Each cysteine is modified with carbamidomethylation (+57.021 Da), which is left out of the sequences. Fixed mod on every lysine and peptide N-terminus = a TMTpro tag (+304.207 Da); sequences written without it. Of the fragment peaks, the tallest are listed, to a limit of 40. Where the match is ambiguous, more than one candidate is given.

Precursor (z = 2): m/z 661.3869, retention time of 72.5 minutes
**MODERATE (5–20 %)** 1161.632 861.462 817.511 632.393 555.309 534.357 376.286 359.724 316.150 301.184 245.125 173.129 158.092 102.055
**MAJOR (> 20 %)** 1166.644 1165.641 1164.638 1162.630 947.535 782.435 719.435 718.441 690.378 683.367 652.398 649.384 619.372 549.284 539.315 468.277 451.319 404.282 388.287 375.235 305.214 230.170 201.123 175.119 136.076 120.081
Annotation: 175.119 y1 +R, 375.235 y3 +LS, 690.378 y6 +SLD, 404.282 b1 +V, 632.393 b3 +LD, 947.535 b6 +SLD, 158.092 y1-17, 245.125 y2-17, 376.286 a1, 316.150 int. LDS, 305.214 intact tag
Peptide matches:
1. VLDSLDLSR | 99%
PTMs: only the fixed ones; Formula: C51[13C]7H101N13[15N]2O19; Calculated mass: 1320.7574 Da; Precursor mass error: +1.4 ppm; Cleavages seen: 4 of 8; Residues whose order the peaks leave open: L2-D3, S4-D6, L7-S8

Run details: The specimen is from Arabidopsis thaliana. Experimental condition: material: seedlings; medium: MS solid medium. Proteins were cut into peptides with trypsin. Setup: Q Exactive HF, HCD.